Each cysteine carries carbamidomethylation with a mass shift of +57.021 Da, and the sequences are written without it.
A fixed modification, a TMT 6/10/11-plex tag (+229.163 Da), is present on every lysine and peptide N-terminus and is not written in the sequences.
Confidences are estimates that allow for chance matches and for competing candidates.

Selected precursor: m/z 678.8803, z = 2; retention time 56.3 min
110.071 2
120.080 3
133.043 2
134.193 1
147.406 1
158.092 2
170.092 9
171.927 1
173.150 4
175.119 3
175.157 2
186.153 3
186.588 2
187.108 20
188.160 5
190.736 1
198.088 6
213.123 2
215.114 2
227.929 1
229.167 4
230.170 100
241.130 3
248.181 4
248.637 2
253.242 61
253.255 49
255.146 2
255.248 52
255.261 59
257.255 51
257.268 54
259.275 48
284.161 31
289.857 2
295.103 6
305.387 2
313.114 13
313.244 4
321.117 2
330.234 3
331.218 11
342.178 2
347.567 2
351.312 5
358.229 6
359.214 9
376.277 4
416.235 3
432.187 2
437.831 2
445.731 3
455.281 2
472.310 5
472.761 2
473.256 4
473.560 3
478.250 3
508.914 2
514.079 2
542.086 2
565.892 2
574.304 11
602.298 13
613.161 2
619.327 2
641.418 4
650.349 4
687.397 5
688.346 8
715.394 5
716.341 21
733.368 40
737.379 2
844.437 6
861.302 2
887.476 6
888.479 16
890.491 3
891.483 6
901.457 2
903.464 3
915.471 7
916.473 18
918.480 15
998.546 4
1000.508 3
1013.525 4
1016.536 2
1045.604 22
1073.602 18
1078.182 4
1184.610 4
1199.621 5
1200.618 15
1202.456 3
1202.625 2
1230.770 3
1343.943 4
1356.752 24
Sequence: no reliable match

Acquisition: The sample analysed here came from Mytilus galloprovincialis. Sample details: material: oocytes; multiplexed conditions: seawater control, DMSO 1.5 M, ethylene glycol 1.5 M, each cryoprotectant with flash freezing or monitored slow freezing; fraction: 2. The enzyme used for digestion was trypsin. Instrument: LTQ Orbitrap Elite.